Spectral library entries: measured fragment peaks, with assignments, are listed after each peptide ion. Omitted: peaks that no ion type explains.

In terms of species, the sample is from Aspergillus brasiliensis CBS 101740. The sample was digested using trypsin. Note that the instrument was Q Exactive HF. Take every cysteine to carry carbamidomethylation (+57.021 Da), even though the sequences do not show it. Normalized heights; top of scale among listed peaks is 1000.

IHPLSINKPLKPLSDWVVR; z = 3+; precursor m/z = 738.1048
175.119|139 <y1>
183.150|113 <internal PL-CO>
211.144|107 <internal PL>
223.155|318 <a2>
243.144|77 <internal NK>
251.150|1000 <b2>
280.165|69 <internal PLS-H2O>
298.177|137 <internal PLS>
486.263|55 <y8++>
525.300|105 <internal PLSIN>
550.309|45 <y9++>
559.338|235 <y4>
653.395|163 <internal PLSINK>
719.432|63 <y12++>
876.511|104 <y15++>
933.060|69 <y16++>
971.530|472 <y8>
973.068|120 <y17-NH3++>
981.579|885 <y17++>
1099.620|87 <y9>
1309.768|630 <y11>
1551.914|73 <y13>
How sure: 99%

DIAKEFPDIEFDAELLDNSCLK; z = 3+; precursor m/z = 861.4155
200.137|228 <internal AK>
201.123|704 <a2>
229.118|320 <b2>
243.134|195 <internal IE>
245.128|189 <y4-H2O++>
420.228|299 <y3>
429.200|177 <internal DAEL>
507.258|205 <y4>
579.789|266 <b10++>
621.300|328 <y5>
704.362|436 <b6>
710.842|189 <b12++>
736.336|1000 <y6>
849.410|837 <y7>
916.433|550 <b8>
962.489|435 <y8>
1029.525|368 <b9>
1091.548|367 <y9>
1158.561|372 <b10>
1162.580|239 <y10>
1277.595|249 <y11>
How sure: 99%

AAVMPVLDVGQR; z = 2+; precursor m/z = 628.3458
143.081|180 <b2>
175.118|386 <y1>
242.150|801 <b3>
442.251|190 <y8++>
459.268|267 <y4>
687.369|213 <y6>
883.504|1000 <y8>
How sure: 99%